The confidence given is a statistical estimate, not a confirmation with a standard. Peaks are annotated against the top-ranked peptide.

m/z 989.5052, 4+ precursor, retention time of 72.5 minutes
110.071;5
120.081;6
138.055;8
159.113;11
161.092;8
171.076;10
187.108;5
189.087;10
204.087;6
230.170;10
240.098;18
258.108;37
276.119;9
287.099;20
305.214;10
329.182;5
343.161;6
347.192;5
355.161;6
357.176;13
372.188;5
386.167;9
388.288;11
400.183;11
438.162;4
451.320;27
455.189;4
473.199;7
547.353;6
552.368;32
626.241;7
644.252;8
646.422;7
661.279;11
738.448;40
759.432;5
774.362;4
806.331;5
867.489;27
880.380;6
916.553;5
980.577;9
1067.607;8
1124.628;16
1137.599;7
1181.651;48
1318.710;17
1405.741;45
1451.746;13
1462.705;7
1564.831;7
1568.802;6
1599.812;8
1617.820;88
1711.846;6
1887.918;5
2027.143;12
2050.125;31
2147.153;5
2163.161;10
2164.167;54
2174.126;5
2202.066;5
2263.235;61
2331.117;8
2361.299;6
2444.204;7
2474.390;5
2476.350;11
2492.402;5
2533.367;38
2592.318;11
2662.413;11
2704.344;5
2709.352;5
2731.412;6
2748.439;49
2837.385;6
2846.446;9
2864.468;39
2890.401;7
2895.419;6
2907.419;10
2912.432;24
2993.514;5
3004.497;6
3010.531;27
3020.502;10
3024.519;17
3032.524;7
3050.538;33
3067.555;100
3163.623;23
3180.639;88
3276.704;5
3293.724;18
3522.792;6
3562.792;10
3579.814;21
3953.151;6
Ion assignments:
| m/z | ion |
|---|---|
| 110.07 | H immonium |
| 120.08 | F immonium |
| 159.11 | int. SV-CO |
| 161.09 | a2+ |
| 171.08 | b2-H2O+ |
| 187.11 | int. SV |
| 189.09 | b2+ |
| 258.11 | b3-H2O+ |
| 276.12 | b3+ |
| 287.10 | int. GND |
| 305.21 | cleaved tag |
| 343.16 | int. NDI |
| 357.18 | b4-H2O+ |
| 386.17 | int. VGND |
| 400.18 | int. GNDI |
| 451.32 | y1+ |
| 547.35 | int. NK[+304.2071] |
| 552.37 | y2+ |
| 644.25 | b7-NH3+ |
| 646.42 | int. VNK[+304.2071] |
| 661.28 | b7+ |
| 738.45 | y3+ |
| 759.43 | int. NK[+304.2071]PD |
| 774.36 | b8+ |
| 867.49 | y4+ |
| 980.58 | y5+ |
| 1067.61 | y6+ |
| 1124.63 | y7+ |
| 1181.65 | y8+ |
| 1318.71 | y9+ |
| 1405.74 | y10+ |
| 1599.81 | y12-H2O+ |
| 1617.82 | y12+ |
| 2050.13 | y13+ |
| 2147.15 | y14-NH3+ |
| 2164.17 | y14+ |
| 2263.24 | y15+ |
| 2476.35 | y17+ |
| 2533.37 | y18+ |
| 2662.41 | y19+ |
| 2731.41 | y20-H2O+ |
| 2846.45 | y21-H2O+ |
| 2864.47 | y21+ |
| 2993.51 | y22-H2O+ |
| 3050.54 | y23-H2O+ |
| 3163.62 | y24-H2O+ |
| 3276.70 | y25-H2O+ |
| 3562.79 | y28-H2O+ |
Top candidate: TSSVGNDILGFDSEGNVVNK[+304.2071]PDSHGGSLEWTK[+304.2071]
Match confidence: confident
Modifications: a TMTpro tag on K20 and a TMTpro tag on K32
Molecular formula: C159[13C]14H270N42[15N]4O59
Calculated mass: 3953.9892 Da
Mass error: +0.6 ppm
Bonds covered: 22 of 31
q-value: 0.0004
Order not fixed by the main ion series: T1-S2, V4-D7, L9-F11, D12-S13, N16-V17, P21-D22

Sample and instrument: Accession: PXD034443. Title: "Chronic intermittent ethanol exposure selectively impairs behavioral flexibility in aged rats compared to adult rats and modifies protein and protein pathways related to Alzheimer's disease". This sample is of Rattus norvegicus origin. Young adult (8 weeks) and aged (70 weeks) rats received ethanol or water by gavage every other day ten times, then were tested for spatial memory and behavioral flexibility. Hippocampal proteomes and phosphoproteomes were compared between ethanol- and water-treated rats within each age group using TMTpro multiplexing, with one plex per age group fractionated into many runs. Experimental condition: material: hippocampus; time: young adult (8 weeks old at start); tmt mix: ethanol gavage and water gavage rats; fraction: 19. The proteins had been digested by trypsin. Measurements were performed with Q Exactive HF as the instrument.